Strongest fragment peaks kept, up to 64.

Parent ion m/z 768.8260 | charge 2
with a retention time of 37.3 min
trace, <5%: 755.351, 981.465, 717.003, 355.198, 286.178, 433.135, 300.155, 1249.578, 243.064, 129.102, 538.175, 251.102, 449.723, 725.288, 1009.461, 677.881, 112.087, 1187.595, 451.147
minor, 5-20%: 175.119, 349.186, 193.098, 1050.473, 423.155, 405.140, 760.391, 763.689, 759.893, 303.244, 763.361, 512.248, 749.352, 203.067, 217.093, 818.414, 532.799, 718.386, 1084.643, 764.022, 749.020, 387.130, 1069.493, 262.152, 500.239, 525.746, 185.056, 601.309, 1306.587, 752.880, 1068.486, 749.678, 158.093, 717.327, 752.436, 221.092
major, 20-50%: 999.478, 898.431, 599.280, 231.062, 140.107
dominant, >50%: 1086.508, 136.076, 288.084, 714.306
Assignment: DDGYSTK(+56.03)DSYSSR
Assignment confidence: high, 90%
Could also be: none
Modified residues: propionylation on K7
Chemical formula: C63H93N17O28
Mass error: -0.1 ppm
Matched intensity: 68%
Cleavages seen: 11 of 12
Residues the ladder does not order: none
Labelled peaks: imm R-NH3 = 112.087 | imm Y = 136.076 | y1-NH3+ = 158.093 | y1+ = 175.119 | internal GY-CO = 193.098 | a2+ = 203.067 | internal GY = 221.092 | b2+ = 231.062 | internal YS = 251.102 | y2+ = 262.152 | internal TK(+56.03) = 286.178 | b3+ = 288.084 | internal K(+56.03)D = 300.155 | y3+ = 349.186 | a4+ = 423.155 | b4-H2O+ = 433.135 | y7++ = 449.723 | b4+ = 451.147 | y8++ = 500.239 | y4+ = 512.248 | b5+ = 538.175 | y5+ = 599.280 | y6+ = 714.306 | y7+ = 898.431 | y8-H2O+ = 981.465 | y8+ = 999.478 | y9-NH3+ = 1069.493 | y9+ = 1086.508 | y10+ = 1249.578 | y11+ = 1306.587

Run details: The sample under study is from Homo sapiens. Sample details: strain: U2OS; material: cells (histone gel bands from total extract). For digestion, trypsin was used. Which instrument and fragmentation? Q Exactive HF and HCD.